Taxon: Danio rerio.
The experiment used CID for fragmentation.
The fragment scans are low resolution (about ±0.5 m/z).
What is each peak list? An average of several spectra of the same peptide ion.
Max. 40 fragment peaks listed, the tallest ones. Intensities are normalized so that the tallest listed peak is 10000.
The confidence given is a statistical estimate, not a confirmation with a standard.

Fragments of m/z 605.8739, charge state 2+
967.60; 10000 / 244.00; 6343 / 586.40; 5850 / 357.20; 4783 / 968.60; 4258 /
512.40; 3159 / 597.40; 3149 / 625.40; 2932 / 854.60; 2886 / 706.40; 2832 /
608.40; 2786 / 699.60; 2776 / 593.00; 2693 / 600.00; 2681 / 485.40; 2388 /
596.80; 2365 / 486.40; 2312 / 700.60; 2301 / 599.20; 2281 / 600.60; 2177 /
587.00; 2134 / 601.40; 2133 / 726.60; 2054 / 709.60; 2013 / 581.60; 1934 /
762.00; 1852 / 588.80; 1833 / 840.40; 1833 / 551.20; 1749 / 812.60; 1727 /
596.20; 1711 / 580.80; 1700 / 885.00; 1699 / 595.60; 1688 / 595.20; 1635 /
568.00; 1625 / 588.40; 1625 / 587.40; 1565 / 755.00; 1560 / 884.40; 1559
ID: DVALLLTQIPK [99%]
Chemical formula: C56H99N13O16
Calculated mass: 1209.7333 Da
Intensity explained: 42%
Bonds covered: 6 of 10
Stretches of unproven order: D1-L4, P10-K11
Explained peaks: 967.60 [b9], 586.40 [y5], 357.20 [y3], 968.60 [b9 M+1], 512.40 [b5], 625.40 [b6], 854.60 [b8], 699.60 [y6], 485.40 [y4], 596.80 [parent-H2O++], 726.60 [b7], 812.60 [y7]